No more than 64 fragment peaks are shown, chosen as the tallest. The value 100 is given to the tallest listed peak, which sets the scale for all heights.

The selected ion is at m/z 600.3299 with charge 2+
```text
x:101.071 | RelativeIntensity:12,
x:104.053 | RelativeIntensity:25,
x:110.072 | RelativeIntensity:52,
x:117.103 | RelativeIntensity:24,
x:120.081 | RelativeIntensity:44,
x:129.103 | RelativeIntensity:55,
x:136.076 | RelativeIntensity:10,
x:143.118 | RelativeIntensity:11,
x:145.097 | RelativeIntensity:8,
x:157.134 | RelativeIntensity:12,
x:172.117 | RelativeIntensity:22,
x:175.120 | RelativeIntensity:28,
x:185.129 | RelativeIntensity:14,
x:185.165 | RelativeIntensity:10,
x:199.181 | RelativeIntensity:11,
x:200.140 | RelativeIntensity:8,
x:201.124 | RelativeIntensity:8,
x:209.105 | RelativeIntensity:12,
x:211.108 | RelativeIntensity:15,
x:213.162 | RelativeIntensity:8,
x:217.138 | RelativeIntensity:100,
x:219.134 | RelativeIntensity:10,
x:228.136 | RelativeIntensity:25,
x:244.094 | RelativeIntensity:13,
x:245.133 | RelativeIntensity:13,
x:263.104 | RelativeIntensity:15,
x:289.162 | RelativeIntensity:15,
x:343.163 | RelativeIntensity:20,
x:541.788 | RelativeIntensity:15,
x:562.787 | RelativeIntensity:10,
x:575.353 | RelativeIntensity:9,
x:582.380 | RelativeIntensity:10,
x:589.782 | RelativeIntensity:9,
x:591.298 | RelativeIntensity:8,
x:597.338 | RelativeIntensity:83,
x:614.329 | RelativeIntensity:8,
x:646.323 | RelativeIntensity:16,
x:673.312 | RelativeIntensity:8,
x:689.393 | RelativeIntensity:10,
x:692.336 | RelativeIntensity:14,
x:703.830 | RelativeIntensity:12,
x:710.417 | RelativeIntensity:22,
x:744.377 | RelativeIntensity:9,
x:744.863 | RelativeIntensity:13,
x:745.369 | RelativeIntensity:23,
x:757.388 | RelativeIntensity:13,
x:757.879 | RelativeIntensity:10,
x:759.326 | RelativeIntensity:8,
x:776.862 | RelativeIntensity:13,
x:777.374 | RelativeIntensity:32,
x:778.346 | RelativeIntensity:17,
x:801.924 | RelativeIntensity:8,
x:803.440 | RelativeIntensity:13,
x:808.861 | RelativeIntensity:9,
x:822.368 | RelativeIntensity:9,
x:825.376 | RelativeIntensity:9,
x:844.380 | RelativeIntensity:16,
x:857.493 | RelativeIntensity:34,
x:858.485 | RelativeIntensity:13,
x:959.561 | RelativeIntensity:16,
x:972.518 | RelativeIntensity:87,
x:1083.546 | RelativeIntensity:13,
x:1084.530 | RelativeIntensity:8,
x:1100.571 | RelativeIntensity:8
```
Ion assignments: 597.338: y5, 710.417: y6 +L, 857.493: y7 +F, 972.518: y8 +D, 1100.571: y9 +Q, 228.136: b2 +VQ, 343.163: b3 +D, 541.788: b9 2+, 1083.546: y9-NH3, 211.108: b2-NH3, 200.140: a2, 101.071: imm. Q, 120.081: imm. F
Proposed sequence: VQDFLPRPEV [confident, 99%]
Modified residues: none
Formula: C55H86N14O16
Monoisotopic mass: 1198.6346 Da
Mass error: +8.8 ppm
Explained intensity: 32%
Bonds covered: 6 of 9
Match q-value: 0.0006
Organism: Acididesulfobacillus acetoxydans
Order not shown by the fragments: P6-E9

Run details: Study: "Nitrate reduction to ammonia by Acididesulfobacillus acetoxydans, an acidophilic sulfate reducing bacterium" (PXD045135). Biological source: Acididesulfobacillus acetoxydans. Conditions of this sample: strain: DSM 29876; material: cells; medium: anoxic basal medium with glycerol and yeast extract; time: mid-exponential phase; treatment: nitrate as electron acceptor (20 mM nitrate). The digest was prepared with trypsin. Mass spectrometer: Orbitrap Exploris 480. Fragmentation method: HCD.